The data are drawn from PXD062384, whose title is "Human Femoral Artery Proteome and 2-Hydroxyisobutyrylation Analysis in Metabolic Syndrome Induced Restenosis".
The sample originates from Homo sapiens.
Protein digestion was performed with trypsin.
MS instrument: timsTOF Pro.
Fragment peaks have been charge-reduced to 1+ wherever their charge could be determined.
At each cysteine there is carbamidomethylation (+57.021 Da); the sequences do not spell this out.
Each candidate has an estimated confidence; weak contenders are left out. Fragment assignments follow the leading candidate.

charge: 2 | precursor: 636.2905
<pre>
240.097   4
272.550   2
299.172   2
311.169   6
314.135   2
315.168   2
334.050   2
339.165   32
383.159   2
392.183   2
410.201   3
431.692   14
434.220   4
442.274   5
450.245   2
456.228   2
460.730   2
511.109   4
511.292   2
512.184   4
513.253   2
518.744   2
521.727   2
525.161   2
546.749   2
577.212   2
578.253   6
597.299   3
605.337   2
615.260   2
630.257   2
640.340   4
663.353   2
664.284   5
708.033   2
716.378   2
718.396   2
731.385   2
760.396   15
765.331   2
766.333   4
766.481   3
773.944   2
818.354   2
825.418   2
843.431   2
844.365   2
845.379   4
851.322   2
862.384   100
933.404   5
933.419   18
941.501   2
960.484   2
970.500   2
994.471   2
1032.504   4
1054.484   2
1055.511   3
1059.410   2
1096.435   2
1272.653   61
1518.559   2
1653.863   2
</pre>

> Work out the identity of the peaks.
240.10 = b2 | 299.17 = QVA internal | 311.17 = a3 | 314.14 = PTD internal | 339.17 = b3 | 410.20 = b4 | 431.69 = y8++ | 434.22 = y4 | 664.28 = y6 | 765.33 = y7 | 844.37 = y8-H2O | 862.38 = y8 | 933.42 = y9 | 1032.50 = y10

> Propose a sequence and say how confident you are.
[Gln->pyro-Glu]-QQVAPTDDETGK, confident, 99%